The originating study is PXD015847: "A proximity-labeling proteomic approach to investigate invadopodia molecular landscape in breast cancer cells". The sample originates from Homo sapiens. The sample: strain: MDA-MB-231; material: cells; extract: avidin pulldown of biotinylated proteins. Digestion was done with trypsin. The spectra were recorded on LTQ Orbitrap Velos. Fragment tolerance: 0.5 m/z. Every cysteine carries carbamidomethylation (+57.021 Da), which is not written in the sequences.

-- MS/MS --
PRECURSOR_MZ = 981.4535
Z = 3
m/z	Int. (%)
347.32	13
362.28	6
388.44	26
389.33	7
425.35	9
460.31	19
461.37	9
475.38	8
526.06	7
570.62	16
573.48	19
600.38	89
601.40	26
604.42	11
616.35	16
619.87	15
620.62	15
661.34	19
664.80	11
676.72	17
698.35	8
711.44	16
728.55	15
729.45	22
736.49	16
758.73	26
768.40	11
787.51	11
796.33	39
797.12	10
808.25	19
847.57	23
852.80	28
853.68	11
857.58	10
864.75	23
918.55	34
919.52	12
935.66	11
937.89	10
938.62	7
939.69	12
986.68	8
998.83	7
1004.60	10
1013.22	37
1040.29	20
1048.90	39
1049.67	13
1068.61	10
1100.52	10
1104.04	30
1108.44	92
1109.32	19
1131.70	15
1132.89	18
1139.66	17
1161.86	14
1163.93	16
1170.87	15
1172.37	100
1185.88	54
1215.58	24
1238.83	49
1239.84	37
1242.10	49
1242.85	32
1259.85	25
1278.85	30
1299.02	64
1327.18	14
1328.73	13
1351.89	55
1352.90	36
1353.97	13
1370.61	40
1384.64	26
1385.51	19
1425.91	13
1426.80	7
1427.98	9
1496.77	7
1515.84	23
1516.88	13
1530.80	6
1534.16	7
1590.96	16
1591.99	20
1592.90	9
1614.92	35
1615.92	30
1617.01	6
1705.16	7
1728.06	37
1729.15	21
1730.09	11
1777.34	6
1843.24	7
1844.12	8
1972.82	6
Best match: [Formyl]-FGELEGWAPSHYLVLDENEQPDPSGK (prob. 80%)
Precursor neutral mass: 2941.339 Da
Fragment annotation:
b3 362.28
y4 388.44
y4 isotope 389.33
b4 475.38
y6 600.38
y6 isotope 601.40
b5 604.42
b11(2+) 620.62
b6 661.34
y7-NH3 711.44
y7 728.55
b13(2+) 758.73
b14(2+) 808.25
b7 847.57
y15(2+) 852.80
y8 857.58
b15(2+) 864.75
b8 918.55
b8 isotope 919.52
b17(2+) 986.68
y18(2+) 1013.22
y19(2+) 1048.90
y10 1100.52
b19(2+) 1108.44
y20-H2O(2+) 1132.89
b20(2+) 1172.37
y11 1215.58
y12 1328.73
b24(2+) 1370.61
y25(2+) or b12-H2O 1384.64
y13 1427.98
b13 1515.84
b13 isotope 1516.88
b14 1614.92
b14 isotope 1615.92
b15 1728.06
b15 isotope 1729.15
b16 1843.24
b16 isotope 1844.12